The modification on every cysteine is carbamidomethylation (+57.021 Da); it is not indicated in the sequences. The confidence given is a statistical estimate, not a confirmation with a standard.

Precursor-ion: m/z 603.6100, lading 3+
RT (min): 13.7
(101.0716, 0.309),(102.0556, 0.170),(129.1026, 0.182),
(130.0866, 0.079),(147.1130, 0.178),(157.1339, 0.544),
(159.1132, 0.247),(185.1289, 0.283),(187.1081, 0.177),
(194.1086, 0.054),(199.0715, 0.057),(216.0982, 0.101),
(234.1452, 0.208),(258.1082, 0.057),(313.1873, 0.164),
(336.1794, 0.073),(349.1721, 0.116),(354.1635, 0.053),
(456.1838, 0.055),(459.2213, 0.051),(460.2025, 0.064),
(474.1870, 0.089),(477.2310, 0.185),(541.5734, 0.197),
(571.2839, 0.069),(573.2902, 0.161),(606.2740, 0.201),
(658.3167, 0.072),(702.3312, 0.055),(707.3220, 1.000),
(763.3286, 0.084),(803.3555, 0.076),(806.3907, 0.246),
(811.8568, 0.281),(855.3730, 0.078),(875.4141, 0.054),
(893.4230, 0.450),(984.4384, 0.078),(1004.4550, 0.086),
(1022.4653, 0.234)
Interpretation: ALQSGNSQESVTEQDSK isolated at M+1
Probability: 55%
Other contenders: ALQSGNSQ[+0.9840]ESVTEQDSK (prob. 30%)
Observed mass: 1807.808 Da (M+1 peak)
Peak annotations (best match):
  707.32 y6
  157.13 a2
  893.42 y8
  101.07 Q immonium
  185.13 b2
  159.11 SV-CO internal
  806.39 y7
  1022.47 y9
  234.15 y2
  606.27 y5
  477.23 y4
  129.10 y1-H2O
  147.11 y1
  187.11 SV internal
  102.06 E immonium
  313.19 b3
  349.17 y3
  216.10 QS internal
  474.19 TEQD internal
  1004.46 y9-H2O
  130.09 y1-NH3
  984.44 b10-H2O
  803.36 y15-H2O^2
  658.32 b7
  571.28 b6
  460.20 y4-NH3
  258.11 QE internal
  875.41 y8-H2O
  354.16 y6^2
  459.22 y4-H2O

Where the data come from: Origin (species): Homo sapiens. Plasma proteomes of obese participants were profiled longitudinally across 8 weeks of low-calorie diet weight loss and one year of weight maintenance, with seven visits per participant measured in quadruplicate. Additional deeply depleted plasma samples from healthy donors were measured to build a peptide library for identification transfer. The sample: material: blood plasma; clinical group: obesity; extract: undepleted plasma digest. Peptides were fragmented with HCD.